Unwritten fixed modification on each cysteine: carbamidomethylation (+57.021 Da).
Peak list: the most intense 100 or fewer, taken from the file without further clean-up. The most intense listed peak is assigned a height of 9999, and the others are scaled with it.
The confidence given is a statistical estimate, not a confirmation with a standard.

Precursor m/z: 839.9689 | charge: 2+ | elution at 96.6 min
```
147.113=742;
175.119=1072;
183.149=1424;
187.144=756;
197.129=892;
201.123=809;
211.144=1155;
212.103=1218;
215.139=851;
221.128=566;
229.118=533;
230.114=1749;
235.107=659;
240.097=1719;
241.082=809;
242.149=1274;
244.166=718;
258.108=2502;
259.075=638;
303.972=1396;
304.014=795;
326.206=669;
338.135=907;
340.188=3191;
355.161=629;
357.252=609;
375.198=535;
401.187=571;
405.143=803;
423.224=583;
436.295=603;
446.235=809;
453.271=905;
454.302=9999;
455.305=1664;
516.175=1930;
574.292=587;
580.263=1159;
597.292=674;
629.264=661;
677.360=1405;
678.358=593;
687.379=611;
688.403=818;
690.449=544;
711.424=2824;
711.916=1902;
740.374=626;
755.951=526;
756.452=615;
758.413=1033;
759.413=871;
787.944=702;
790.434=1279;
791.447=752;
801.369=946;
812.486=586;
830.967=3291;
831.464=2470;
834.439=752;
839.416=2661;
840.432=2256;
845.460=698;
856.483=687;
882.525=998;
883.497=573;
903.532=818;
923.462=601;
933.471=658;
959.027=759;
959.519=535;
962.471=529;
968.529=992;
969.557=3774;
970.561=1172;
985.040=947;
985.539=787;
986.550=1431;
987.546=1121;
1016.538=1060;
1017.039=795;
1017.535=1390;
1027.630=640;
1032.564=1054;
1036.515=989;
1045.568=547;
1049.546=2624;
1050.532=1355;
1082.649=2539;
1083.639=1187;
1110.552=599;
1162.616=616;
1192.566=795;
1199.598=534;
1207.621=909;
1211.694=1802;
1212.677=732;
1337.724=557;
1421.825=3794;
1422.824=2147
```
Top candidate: QEPLELSSDLLPPIK
Probability correct: 99%
PTMs: none
Molecular formula: C76H127N17O25
Error: +2.6 ppm
Share of listed intensity explained: 44%
Backbone bonds with an ion: 9 of 14
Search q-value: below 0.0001
Source protein: Aquaporin-4 (AQP4, A0AAA9TPU8)
Residues the ladder does not order: Q1-E2, S8-L11, P13-I14
Explained peaks:
mz,ion
147.113,y1
357.252,y3
454.302,y4
882.525,y8
969.557,y9
1082.649,y10
1211.694,y11
1421.825,y13
711.424,y13(2+)
258.108,b2
355.161,b3
597.292,b5
436.295,y4-H2O
240.097,b2-H2O
241.082,b2-NH3
338.135,b3-NH3
580.263,b5-NH3
1207.621,b11-H2O
230.114,a2
830.967,precursor-H2O(2+)
340.188,internal-EPL
453.271,internal-PLEL
455.305,y4 iso1
831.464,precursor-H2O(2+) iso1
970.561,y9 iso1
1422.824,y13 iso1

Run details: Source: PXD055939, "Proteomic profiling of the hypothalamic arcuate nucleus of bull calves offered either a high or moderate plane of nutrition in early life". The analysed material came from Bos taurus. The study asks how a high versus moderate plane of nutrition from 2 to 12 weeks of age affects the proteome of the hypothalamic arcuate nucleus in dairy bull calves, in the context of earlier reproductive development. Arcuate nucleus tissue was collected at 12 weeks of age from calves in both diet groups and analysed by label-free proteomics, alongside miRNA and mRNA sequencing. Sample conditions: material: hypothalamic arcuate nucleus. Cleavage enzyme: trypsin. MS/MS on Q Exactive HF, fragmentation by HCD.